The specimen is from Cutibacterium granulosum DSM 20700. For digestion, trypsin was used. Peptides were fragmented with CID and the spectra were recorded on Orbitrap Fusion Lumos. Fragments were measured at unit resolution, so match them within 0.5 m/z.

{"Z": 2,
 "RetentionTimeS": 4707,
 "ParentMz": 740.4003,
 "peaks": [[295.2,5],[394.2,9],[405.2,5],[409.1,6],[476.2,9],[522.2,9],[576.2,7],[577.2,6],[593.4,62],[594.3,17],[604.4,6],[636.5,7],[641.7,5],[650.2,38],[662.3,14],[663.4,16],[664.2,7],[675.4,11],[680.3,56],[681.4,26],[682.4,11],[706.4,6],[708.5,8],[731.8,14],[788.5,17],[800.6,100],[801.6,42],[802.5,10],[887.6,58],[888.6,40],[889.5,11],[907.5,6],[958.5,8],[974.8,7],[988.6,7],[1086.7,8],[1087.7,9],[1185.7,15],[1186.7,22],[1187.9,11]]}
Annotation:
295.2  y2
394.2  y3
800.6  y7
887.6  y8
958.5  y9
409.1  b3
522.2  b4
593.4  b5
680.3  b6
1086.7  b10
1185.7  b11
576.2  b5-17
662.3  b6-18
663.4  b6-17
731.8  precursor-18^2
594.3  b5 iso1
664.2  b6-17 iso1
681.4  b6 iso1
801.6  y7 iso1
888.6  y8 iso1
Peptide candidates:
1. MNYLASPPLVVIY [0.99]
PTMs: none
Precursor error: +1.2 ppm
Explained intensity: 71%
Backbone bonds with an ion: 6 of 12
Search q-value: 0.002
Protein's organism: Cutibacterium granulosum
Neutral mass: 1478.786 Da
Stretches of unproven order: M1-Y3, P7-V10, I12-Y13